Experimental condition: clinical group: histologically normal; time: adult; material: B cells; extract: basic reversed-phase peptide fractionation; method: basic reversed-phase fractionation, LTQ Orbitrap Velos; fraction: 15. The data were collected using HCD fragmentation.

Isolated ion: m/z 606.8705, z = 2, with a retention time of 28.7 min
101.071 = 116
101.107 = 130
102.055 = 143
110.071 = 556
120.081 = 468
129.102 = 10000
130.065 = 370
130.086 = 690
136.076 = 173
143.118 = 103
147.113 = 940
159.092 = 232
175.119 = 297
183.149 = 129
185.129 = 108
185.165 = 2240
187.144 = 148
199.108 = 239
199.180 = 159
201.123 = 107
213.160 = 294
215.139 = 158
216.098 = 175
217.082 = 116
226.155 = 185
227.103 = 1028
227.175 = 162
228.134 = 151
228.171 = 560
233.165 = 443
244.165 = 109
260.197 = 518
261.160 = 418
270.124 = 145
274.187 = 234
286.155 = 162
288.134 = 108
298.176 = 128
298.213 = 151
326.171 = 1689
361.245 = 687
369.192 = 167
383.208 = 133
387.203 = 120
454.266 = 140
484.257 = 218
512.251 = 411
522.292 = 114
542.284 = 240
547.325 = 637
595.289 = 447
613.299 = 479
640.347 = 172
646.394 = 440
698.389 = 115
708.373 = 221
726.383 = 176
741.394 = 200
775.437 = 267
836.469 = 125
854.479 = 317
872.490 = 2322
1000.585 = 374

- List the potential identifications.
  LVKPEVWTLK [99%]

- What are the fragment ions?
  147.11 [y1 +K]; 260.20 [y2 +L]; 361.25 [y3 +T]; 547.33 [y4 +W]; 646.39 [y5 +V]; 775.44 [y6 +E]; 872.49 [y7 +P]; 1000.59 [y8 +K]; 213.16 [b2 +LV]; 129.10 [y1-H2O]; 130.09 [y1-NH3]; 854.48 [y7-H2O]; 185.17 [a2]; 326.17 [internal-PEV]; 369.19 [internal-VWT-H2O]; 387.20 [internal-VWT]; 454.27 [internal-VKPE]; 512.25 [internal-PEVW]; 613.30 [internal-PEVWT]; 726.38 [internal-PEVWTL]; 101.11 [Imm-K]; 102.06 [Imm-E]; 159.09 [Imm-W]

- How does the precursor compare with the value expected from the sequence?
  Taking 606.8712 as the calculated m/z, the error equals -1.1 ppm.

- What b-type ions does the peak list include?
  b2.

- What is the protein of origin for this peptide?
  Proteasome activator complex subunit 2 (PSME2, Q9UL46), residues 106 to 115.

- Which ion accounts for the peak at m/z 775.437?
  m/z 775.437 is assigned as y6, that is, the last 6 residues (EVWTLK), charge 1+.